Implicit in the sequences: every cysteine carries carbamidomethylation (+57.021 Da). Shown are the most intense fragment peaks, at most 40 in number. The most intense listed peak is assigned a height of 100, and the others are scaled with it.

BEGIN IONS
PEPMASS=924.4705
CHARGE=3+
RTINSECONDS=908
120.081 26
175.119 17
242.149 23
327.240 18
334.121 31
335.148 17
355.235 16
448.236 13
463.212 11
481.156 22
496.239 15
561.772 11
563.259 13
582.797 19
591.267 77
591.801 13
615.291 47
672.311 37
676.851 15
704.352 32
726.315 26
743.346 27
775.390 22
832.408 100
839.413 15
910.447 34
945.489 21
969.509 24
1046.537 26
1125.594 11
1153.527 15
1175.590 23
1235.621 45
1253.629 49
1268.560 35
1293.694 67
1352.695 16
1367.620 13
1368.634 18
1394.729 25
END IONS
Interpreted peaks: y1 +R at 175.12, y2 +C at 335.15, y3 +Q at 463.21, y5 +GA at 591.27, y6 +L at 704.35, y7 +A at 775.39, y8 +G at 832.41, y9 +L at 945.49, y10 +T at 1046.54, y11 +E at 1175.59, b11++ at 591.80, b12 +A at 1253.63, b13 +V at 1352.70, b13++ at 676.85, b11-H2O++ at 582.80, b12-H2O at 1235.62, internal LGA at 242.15, internal LGAL at 355.24
Candidate: IVGCTHITAQTAVLMETLGALGAQCR 0.99
Modifications: only the fixed ones
Elemental formula: C116H199N35O37S3
Intensity explained: 50%
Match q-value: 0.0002
Precursor neutral mass: 2770.390 Da

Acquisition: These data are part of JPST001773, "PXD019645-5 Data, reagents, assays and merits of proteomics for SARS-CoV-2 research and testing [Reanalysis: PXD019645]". Proteolysis was carried out with trypsin. The instrument in this experiment was Orbitrap Fusion Lumos.